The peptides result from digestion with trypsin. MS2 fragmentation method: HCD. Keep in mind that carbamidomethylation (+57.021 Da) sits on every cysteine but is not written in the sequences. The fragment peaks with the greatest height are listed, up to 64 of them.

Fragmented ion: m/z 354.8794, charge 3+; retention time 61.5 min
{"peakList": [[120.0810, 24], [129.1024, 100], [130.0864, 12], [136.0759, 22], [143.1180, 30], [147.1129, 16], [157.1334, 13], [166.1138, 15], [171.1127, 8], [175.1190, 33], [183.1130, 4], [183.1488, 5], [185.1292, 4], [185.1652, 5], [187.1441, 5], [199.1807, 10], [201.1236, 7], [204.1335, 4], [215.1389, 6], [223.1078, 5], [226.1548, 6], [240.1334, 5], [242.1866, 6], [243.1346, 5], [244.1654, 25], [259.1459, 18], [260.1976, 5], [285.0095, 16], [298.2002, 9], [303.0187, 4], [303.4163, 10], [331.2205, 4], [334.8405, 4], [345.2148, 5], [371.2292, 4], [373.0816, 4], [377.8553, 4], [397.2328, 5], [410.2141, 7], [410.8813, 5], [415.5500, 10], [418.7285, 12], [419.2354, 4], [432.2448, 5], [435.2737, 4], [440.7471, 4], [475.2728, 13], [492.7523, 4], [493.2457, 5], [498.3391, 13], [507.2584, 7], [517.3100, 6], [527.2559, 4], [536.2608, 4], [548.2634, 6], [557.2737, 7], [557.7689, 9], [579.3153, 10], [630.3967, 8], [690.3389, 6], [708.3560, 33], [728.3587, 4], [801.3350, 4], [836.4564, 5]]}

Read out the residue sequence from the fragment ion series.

The precursor at m/z 354.8794, charge 3+, has a neutral mass of 1061.616 Da.

The y series is read from the C-terminus and starts from water plus a proton (19.018):
y1 147.1129: +128.0951 = K
y2 244.1654: +97.0525 = P
y3 345.2148: +101.0494 = T
y4 432.2448: +87.0300 = S
y5 579.3153: +147.0705 = F
y6 708.3560: +129.0407 = E
y7 836.4564: +128.1004 = K
Whole peptide (MH+) minus the last y ion: 226.17 = a gap consistent with L/I + L/I

Partial sequence: <gap 226.17>KEFSTPK.

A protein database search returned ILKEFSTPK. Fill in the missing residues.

IL accounts for the 226.17 gap (calc. 226.168).
Its calculated mass is 1061.612 Da, and the precursor gives 1061.616.

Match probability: 99%
Peak identities: imm F 120.0810 | y1-H2O 129.1024 | y1-NH3 130.0864 | y1 147.1129 | a2 199.1807 | y2-H2O 226.1548 | y2 244.1654 | y3 345.2148 | int(LKE) 371.2292 | y7-NH3++ 410.2141 | y7++ 418.7285 | y4 432.2448 | y8++ 475.2728 | y5 579.3153 | y6-H2O 690.3389 | y6 708.3560 | y7 836.4564